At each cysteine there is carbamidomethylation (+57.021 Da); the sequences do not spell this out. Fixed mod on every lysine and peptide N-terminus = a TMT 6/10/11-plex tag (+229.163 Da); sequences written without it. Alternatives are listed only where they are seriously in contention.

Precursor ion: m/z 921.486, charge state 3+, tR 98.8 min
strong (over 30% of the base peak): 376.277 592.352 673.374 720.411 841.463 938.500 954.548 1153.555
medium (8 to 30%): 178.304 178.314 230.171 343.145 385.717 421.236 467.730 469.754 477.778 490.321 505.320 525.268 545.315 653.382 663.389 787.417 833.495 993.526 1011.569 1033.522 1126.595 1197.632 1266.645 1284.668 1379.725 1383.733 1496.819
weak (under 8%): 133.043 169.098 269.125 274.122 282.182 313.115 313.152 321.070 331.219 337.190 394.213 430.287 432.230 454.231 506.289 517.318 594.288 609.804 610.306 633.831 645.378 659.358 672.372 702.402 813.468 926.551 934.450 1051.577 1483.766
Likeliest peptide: DSIQPALGN(deam)ASVIICCIGASEK (prob. 99%)
Mods: deamidation on N9; Calculated mass: 2761.4396 Da
Fragment assignments:
b(4)	673.374
y(5)	720.411
b(6)	841.463
y(1)	376.277
y(3)	592.352
b(7)	954.548
y(8)	1153.555
b(3)	545.315
y(9)	1266.645
cleaved tag	230.171
y(4)	663.389
y(7)	993.526
b(8)	1011.569
y(6)	833.495
y(2)	505.320
b(12)	1383.733
b(9)	1126.595
y(10)	1379.725
b(13)	1496.819
b(10)	1197.632
b(11)	1284.668
internal PALGN(deam)A	525.268
y(4)-H2O	645.378
internal PALGN(deam)	454.231
internal PA	169.098
internal CC	321.070
b(2)	432.230
a(3)	517.318
a(6)	813.468
a(7)	926.551
y(5)-H2O	702.402
internal IC	274.122
internal PAL	282.182
imm. C(cam)	133.043

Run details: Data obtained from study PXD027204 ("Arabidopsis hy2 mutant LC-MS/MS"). Material from Arabidopsis thaliana was analysed. Sample conditions: strain: Col-4; material: seedlings; genotype: wild type; medium: half-strength Murashige and Skoog, 1% sucrose, agar; fraction: 5. The digest was prepared with trypsin. Fragmentation by HCD; spectra measured on Orbitrap Fusion Lumos.